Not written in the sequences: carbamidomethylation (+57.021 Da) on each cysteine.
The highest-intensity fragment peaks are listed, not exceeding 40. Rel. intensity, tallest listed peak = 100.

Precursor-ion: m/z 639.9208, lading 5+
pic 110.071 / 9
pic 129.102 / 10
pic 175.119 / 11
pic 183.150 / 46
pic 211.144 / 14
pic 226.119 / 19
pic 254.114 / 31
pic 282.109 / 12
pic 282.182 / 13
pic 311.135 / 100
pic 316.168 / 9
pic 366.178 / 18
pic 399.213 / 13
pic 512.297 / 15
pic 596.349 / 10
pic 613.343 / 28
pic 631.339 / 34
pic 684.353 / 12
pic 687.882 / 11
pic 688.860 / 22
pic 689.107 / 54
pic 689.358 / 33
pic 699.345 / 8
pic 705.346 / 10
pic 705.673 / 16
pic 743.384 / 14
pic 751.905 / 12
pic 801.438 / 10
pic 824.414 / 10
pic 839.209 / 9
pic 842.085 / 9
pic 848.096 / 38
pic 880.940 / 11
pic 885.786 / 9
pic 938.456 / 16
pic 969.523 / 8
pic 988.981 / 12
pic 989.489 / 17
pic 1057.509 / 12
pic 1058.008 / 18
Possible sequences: {"[Acetyl]-NVGMPIAMLLHTDGAHERPGGDATVTISHR": "90%"}
Modified residues: acetylation on the N-terminus
Calculated monoisotopic mass: 3194.5713 Da
Precursor error: -1.2 ppm
Explained intensity: 33%
Cleavages seen: 11 of 29
Protein match: Bifunctional methylenetetrahydrofolate dehydrogenase/cyclohydrolase, mitochondrial (MTHFD2, P13995)
Organism: Homo sapiens
Residues whose order the peaks leave open: N1-P5, M8-L10, G14-V25, S28-H29
Peak labels: {"848.096": "y24^3", "613.343": "y5", "1058.008": "y20^2 M+1", "989.489": "y19^2 M+1", "938.456": "y18^2", "512.297": "y4", "399.213": "y3", "282.182": "int PIA", "1057.509": "y20^2", "988.981": "y19^2", "880.940": "y17^2", "175.119": "y1", "705.346": "y20^3", "824.414": "y23^3", "110.071": "immonium H", "316.168": "int IAM", "885.786": "y25^3"}

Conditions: Sample origin: Homo sapiens. Protease: trypsin. Fragmentation by HCD.